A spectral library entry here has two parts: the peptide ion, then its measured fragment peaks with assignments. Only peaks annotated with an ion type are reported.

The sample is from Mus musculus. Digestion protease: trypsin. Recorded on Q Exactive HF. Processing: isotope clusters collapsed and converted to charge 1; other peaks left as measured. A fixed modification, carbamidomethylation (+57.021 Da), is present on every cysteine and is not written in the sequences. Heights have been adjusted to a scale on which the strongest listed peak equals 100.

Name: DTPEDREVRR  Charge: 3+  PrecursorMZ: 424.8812
[102.056,1.0] [imm. E],[112.088,1.6] [imm. R-17],[157.109,2.4] [y1-18],[175.120,19.5] [y1],[189.088,28.1] [a2],[199.108,1.5] [internal TP],
[215.649,24.6] [y3^2+],[217.083,6.8] [b2],[342.130,2.5] [internal PED],[349.215,1.6] [y5-18^2+],[349.707,2.4] [y5-17^2+],[406.729,2.6] [y6-18^2+],
[418.879,5.6] [p-18^3+],[471.250,1.1] [y7-18^2+],[519.777,20.9] [y8-18^2+],[627.274,3.2] [internal PEDRE],[715.434,9.0] [y5],[813.434,4.3] [y6-17],
[830.461,8.2] [y6],[843.350,1.2] [b7],[942.477,3.6] [y7-17],[959.504,4.6] [y7],[1039.530,26.8] [y8-17],[1056.557,100.0] [y8],
[1157.605,22.6] [y9],[1272.632,15.6] [p]
Conf.: 99%

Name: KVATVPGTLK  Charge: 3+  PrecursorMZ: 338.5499
[129.103,39.3] [y1-18],[130.087,12.5] [y1-17],[141.103,3.9] [b3-18^2+],[143.118,8.7] [internal VA-28],[147.113,24.9] [y1],[155.082,8.2] [internal PG],
[159.077,3.1] [internal GT],[171.113,2.2] [internal VA],[191.627,8.2] [b4-18^2+],[200.176,7.2] [a2],[211.145,2.5] [b2-17],[238.119,8.3] [internal PGT-18],
[249.158,4.4] [y5-18^2+],[254.151,7.2] [internal VPG],[256.130,26.2] [internal PGT],[260.198,12.6] [y2],[281.198,4.1] [b3-18],[299.209,5.9] [b3],
[361.246,4.3] [y3],[369.214,8.1] [b8-17^2+],[372.262,9.0] [a4],[382.246,27.1] [b4-18],[400.257,31.6] [b4],[418.267,28.0] [y4],
[471.331,4.0] [a5],[481.315,4.0] [b5-18],[497.309,6.2] [y5-18],[499.325,5.0] [b5],[515.321,100.0] [y5]
Conf.: 99%

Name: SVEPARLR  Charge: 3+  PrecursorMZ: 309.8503
[112.088,2.1] [imm. R-17],[158.093,1.7] [y1-17],[169.098,2.3] [b2-18],[175.120,17.6] [y1],[258.175,1.6] [y4^2+],[288.204,2.5] [y2],
[427.279,2.1] [y3-17],[438.284,2.1] [internal PARL],[498.316,5.0] [y4-17],[515.343,1.9] [y4],[595.370,8.8] [y5-17],[612.396,100.0] [y5],
[840.507,1.3] [y7]
Conf.: 99%